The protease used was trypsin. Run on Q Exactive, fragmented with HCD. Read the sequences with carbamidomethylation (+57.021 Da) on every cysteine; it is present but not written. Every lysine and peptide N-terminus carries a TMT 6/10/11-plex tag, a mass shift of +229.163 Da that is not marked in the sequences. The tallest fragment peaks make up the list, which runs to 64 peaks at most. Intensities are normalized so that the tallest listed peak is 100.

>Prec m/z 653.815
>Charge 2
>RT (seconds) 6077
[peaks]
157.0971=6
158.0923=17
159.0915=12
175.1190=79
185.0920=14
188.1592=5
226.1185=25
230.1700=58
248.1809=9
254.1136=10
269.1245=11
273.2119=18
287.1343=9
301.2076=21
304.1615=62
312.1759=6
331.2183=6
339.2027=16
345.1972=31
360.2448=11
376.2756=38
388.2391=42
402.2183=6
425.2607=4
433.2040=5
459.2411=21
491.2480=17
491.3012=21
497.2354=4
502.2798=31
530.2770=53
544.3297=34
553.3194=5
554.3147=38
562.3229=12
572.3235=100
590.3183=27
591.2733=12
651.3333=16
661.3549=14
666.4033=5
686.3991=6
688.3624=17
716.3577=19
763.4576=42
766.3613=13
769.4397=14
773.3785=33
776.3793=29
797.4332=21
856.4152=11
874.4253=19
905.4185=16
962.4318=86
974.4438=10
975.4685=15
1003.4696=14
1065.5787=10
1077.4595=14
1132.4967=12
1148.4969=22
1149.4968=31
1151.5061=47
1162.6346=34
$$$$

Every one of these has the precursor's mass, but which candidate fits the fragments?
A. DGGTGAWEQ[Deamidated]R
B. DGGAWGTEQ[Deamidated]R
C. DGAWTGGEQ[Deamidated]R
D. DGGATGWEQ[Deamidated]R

Option B, DGGAWGTEQ[Deamidated]R. b and y ions with a match: 11 for A, 14 for B, 10 for C and 12 for D.

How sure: 0.99
Matched peaks: 175.1190: y1+ +R, 304.1615: y2+ +Q[Deamidated], 433.2040: y3+ +E, 591.2733: y5+ +GT, 905.4185: y8+ +GAW, 962.4318: y9+ +G, 345.1972: b1+ +D, 402.2183: b2+ +G, 459.2411: b3+ +G, 530.2770: b4+ +A, 716.3577: b5+ +W, 773.3785: b6+ +G, 874.4253: b7+ +T, 1003.4696: b8+ +E, 158.0923: y1-NH3+, 287.1343: y2-NH3+, 856.4152: b7-H2O+, 502.2798: a4+, 688.3624: a5+, 975.4685: a8+, 159.0915: imm W, 230.1700: cleaved tag